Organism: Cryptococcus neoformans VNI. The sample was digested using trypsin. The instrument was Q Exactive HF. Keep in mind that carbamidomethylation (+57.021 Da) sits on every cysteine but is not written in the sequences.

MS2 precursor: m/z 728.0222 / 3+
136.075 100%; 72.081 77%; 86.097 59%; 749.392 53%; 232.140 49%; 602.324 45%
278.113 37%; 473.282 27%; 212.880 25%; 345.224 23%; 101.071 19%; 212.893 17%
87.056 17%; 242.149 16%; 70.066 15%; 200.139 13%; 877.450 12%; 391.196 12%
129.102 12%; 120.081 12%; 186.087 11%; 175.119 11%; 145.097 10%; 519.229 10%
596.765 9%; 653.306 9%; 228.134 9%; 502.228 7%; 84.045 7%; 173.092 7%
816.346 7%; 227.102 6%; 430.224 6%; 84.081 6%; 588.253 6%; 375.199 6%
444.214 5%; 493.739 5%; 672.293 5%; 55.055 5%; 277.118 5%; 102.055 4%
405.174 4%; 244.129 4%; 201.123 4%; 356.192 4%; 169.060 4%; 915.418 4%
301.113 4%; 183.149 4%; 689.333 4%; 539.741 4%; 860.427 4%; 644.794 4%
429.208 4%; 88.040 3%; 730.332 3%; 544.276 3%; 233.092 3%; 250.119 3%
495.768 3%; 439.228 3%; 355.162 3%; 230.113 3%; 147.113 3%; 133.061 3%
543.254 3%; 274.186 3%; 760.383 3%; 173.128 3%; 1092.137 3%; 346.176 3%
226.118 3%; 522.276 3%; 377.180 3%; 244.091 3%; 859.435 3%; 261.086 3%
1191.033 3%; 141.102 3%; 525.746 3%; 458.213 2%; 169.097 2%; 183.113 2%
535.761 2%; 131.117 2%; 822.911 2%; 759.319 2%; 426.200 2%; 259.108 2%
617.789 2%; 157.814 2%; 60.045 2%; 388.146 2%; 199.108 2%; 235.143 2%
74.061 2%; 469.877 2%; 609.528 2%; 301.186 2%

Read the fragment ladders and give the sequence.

Charge 3+ and m/z 728.0222 put the neutral mass of the precursor at 2181.045 Da.

Reading the y ions from the C-terminus, with water plus a proton (19.018) as the start:
y1 175.119: +156.101 = R
y2 232.140: +57.021 = G
y3 345.224: +113.084 = L/I
y4 473.282: +128.058 = Q
y5 602.324: +129.042 = E
y6 749.392: +147.068 = F
y7 877.450: +128.058 = Q
From the end of the y ladder to the whole peptide (MH+): 1304.60 = a stretch of undetermined residues

The b ions, taken from the N-terminus, build up from a proton (1.007):
b2 186.087: +185.080 = a gap that may be A + N, or G + Q (this step gives no order)
b3 301.113: +115.026 = D
b4 429.208: +128.095 = K
b5 543.254: +114.046 = N
b6 672.293: +129.039 = E
b7 759.319: +87.026 = S
b8 816.346: +57.027 = G
b9 915.418: +99.072 = V

From b 915.418, y 877.450 and the neutral mass: 390.19 = a stretch of undetermined residues

From these steps alone: [185.080]DKNESGV[390.19]QFEQLGR. L is written for L/I.

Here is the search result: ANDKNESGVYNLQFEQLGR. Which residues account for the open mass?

185.080 Da is AN, whose residues add up to 185.080.
390.19 Da is YNL, whose residues add up to 390.190.
Its calculated mass is 2181.045 Da, and the precursor gives 2181.045.

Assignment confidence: 99%
Assigned peaks: 136.075 = imm. Y; 72.081 = imm. V; 86.097 = imm. L/I; 749.392 = y6; 232.140 = y2; 602.324 = y5; 278.113 = YN internal; 473.282 = y4; 345.224 = y3; 101.071 = imm. Q; 87.056 = imm. N; 242.149 = LQ internal; 200.139 = NL-CO internal; 877.450 = y7; 391.196 = YNL internal; 120.081 = imm. F; 186.087 = b2; 175.119 = y1; 596.765 = b11++; 653.306 = b12++; 228.134 = NL internal; 84.045 = imm. E-H2O; 816.346 = b8; 430.224 = y7-H2O++; 84.081 = imm. K-NH3; 588.253 = b11-NH3++; 375.199 = y6++; 672.293 = b6; 277.118 = FE internal; 102.055 = imm. E; 405.174 = QFE internal; 244.129 = DK internal; 356.192 = NLQ internal; 169.060 = b2-NH3; 915.418 = b9; 301.113 = b3; 539.741 = b10++; 860.427 = y7-NH3; 644.794 = b12-NH3++; 429.208 = b4; 88.040 = imm. D; 544.276 = y9-NH3++; 250.119 = YN-CO internal; 495.768 = y8++; 439.228 = y7++; 543.254 = b5; 377.180 = VYN internal; 244.091 = NE internal; 859.435 = y7-H2O; 458.213 = b9++; 759.319 = b7; 259.108 = FE-H2O internal; 60.045 = imm. S; 388.146 = NESG internal